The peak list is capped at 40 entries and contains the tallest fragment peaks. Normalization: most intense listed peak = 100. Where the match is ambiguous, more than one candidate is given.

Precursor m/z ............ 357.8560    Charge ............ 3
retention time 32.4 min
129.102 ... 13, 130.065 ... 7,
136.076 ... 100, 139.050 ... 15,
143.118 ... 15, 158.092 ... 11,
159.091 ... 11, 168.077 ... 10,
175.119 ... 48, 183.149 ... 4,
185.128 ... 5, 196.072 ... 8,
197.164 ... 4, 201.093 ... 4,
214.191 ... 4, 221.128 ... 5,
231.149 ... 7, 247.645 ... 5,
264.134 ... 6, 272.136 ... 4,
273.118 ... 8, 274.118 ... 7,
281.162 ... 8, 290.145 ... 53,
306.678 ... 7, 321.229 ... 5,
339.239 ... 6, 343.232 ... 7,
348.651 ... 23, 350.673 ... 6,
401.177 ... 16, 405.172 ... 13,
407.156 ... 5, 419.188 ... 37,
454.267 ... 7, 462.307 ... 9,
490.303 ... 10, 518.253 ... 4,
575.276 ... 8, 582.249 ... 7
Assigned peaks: 136.08 [imm Y]; 158.09 [y1-NH3]; 175.12 [y1]; 201.09 [y3-H2O^2]; 214.19 [a2]; 272.14 [y2-H2O]; 273.12 [y2-NH3]; 290.15 [y2]; 343.23 [b3]; 401.18 [y3-H2O]; 419.19 [y3]; 462.31 [a4]; 490.30 [b4]; 582.25 [y4]
Proposed peptide: KITFYEDR (prob. 0.99)
Elemental formula: C49H74N12O15
Theoretical neutral mass: 1070.5397 Da
Precursor mass error: +6.1 ppm
Matched intensity: 60%
Backbone bonds with an ion: 5 of 7
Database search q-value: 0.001
Observed mass: 1070.546 Da
Peptide ends: one end was not made by the enzyme

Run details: The biological material was derived from Homo sapiens. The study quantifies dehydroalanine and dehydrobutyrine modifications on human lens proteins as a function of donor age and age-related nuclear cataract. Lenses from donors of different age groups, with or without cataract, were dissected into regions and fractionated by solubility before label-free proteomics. Recorded for this sample: material: lens fiber cells; extract: urea-insoluble fraction; lens region: outer nucleus. Proteins were subjected to digestion with trypsin. Instrument: Q Exactive (fragmentation by HCD).